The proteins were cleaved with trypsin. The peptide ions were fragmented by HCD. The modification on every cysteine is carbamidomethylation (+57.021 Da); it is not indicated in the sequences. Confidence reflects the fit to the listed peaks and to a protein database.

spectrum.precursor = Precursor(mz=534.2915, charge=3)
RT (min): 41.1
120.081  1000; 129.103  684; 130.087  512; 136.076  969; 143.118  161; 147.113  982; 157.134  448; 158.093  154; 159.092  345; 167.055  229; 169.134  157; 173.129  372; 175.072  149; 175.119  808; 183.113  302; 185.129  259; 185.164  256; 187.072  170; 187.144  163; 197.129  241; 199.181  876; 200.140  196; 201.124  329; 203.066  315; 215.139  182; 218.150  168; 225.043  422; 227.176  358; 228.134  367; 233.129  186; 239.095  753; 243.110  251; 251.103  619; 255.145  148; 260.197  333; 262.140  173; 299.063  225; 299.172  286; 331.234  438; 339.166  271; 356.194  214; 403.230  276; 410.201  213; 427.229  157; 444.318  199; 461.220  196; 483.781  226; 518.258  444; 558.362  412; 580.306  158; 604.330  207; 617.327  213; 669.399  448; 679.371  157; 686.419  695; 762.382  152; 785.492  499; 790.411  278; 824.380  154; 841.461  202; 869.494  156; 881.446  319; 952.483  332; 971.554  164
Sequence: LLSDSNGEVQNLAIK
Probability: 99%
Molecular formula: C68H117N19O25; Calculated monoisotopic mass: 1599.8468 Da; Precursor mass error: +3.7 ppm; Share of listed intensity explained: 33%; Backbone bonds with an ion: 9 of 14; Neutral mass: 1599.853 Da; Residues the ladder does not order: S3-N6, G7-E8
What each peak is:
120.081  1000 "?"; 129.103  684 "y1-H2O"; 130.087  512 "y1-NH3"; 136.076  969 "?"; 143.118  161 "?"; 147.113  982 "y1"; 157.134  448 "?"; 158.093  154 "?"; 159.092  345 "?"; 167.055  229 "?"; 169.134  157 "?"; 173.129  372 "?"; 175.072  149 "?"; 175.119  808 "?"; 183.113  302 "?"; 185.129  259 "?"; 185.164  256 "?"; 187.072  170 "?"; 187.144  163 "?"; 197.129  241 "?"; 199.181  876 "a2"; 200.140  196 "?"; 201.124  329 "?"; 203.066  315 "?"; 215.139  182 "?"; 218.150  168 "?"; 225.043  422 "?"; 227.176  358 "b2"; 228.134  367 "?"; 233.129  186 "?"; 239.095  753 "?"; 243.110  251 "?"; 251.103  619 "?"; 255.145  148 "?"; 260.197  333 "y2"; 262.140  173 "?"; 299.063  225 "?"; 299.172  286 "internal NLA"; 331.234  438 "y3"; 339.166  271 "?"; 356.194  214 "internal QNL"; 403.230  276 "?"; 410.201  213 "?"; 427.229  157 "internal QNLA"; 444.318  199 "y4"; 461.220  196 "?"; 483.781  226 "?"; 518.258  444 "?"; 558.362  412 "y5"; 580.306  158 "?"; 604.330  207 "?"; 617.327  213 "?"; 669.399  448 "y6-NH3"; 679.371  157 "?"; 686.419  695 "y6"; 762.382  152 "?"; 785.492  499 "y7"; 790.411  278 "?"; 824.380  154 "?"; 841.461  202 "?"; 869.494  156 "?"; 881.446  319 "?"; 952.483  332 "?"; 971.554  164 "y9"